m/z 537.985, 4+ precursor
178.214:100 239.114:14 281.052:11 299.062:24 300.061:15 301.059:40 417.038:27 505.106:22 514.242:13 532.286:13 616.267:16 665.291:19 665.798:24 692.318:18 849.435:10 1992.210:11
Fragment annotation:
| m/z | ion |
|---|---|
| 239.114 | b2 |
| 532.286 | y3 |
| 616.267 | b10++ |
| 665.291 | b6-NH3 |
| 692.318 | y4 |
Possible sequences:
1) THTGERPYEC[Carbamidomethyl]PEC[Carbamidomethyl]DK[GG]R (0.90)
Mods: carbamidomethylation on C10, carbamidomethylation on C13 and a diglycine remnant of ubiquitin on K15
Chemical formula: C86H133N29O32S2
Bond coverage: 4 of 15
Organism: Homo sapiens
Stretches of unproven order: T1-H2, T3-C10, P11-E12, D14-R16

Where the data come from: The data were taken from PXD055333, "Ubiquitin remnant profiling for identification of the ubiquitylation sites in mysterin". Organism of origin: Homo sapiens. Sample conditions: strain: HEK293T; material: cells; genotype: mysterin wild type overexpression; extract: K-ε-GG ubiquitin remnant peptide enrichment. The proteins underwent trypsin digestion. Fragmentation: HCD; instrument: Orbitrap Fusion Lumos.